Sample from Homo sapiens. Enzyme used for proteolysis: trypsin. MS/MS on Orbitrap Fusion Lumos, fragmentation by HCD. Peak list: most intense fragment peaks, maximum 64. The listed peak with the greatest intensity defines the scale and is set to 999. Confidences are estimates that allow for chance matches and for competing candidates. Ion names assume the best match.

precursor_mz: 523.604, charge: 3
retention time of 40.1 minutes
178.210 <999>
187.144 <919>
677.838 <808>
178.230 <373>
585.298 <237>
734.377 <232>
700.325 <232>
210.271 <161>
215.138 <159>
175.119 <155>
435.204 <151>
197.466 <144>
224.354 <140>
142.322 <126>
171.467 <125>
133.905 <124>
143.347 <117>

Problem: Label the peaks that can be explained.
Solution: 187.144 [a2], 677.838 [y10++], 585.298 [y8++], 734.377 [y11++], 700.325 [y5], 215.138 [b2], 175.119 [y1], 435.204 [y3]

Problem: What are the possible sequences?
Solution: TLANNK(+114.04)LHQMER, probability 0.99

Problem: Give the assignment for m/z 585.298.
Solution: The annotation at m/z 585.298 is y8++, which stands for the last 8 residues (NKLHQMER), charge 2+.